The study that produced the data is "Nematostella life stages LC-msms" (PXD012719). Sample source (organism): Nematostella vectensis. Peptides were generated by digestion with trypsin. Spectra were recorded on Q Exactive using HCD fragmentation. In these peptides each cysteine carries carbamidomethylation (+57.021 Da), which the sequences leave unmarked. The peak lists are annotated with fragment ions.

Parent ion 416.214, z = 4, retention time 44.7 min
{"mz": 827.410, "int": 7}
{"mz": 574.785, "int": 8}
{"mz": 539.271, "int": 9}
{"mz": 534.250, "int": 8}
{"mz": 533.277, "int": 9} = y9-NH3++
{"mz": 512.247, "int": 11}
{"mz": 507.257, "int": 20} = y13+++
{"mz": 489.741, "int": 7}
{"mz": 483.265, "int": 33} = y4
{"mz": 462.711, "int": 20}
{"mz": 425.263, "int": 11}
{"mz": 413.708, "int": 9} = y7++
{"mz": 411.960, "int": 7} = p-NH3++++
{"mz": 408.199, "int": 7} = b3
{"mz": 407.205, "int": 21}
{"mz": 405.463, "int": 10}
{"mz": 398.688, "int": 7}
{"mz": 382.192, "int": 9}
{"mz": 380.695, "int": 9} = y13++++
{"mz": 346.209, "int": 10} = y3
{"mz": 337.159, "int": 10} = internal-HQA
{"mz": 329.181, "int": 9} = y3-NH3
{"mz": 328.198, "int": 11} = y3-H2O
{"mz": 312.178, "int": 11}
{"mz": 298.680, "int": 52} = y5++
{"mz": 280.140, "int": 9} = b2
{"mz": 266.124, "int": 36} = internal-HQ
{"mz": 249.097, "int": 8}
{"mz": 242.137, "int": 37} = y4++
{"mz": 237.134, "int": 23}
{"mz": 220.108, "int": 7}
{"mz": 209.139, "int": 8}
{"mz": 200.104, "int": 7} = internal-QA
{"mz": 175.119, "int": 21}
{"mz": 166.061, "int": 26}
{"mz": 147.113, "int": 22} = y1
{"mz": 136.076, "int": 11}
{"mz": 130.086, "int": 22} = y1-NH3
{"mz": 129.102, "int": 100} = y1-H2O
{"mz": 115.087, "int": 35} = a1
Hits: {"(carb)-VHQATQKDDIHQAK": 0.80, "anything else": 0.20}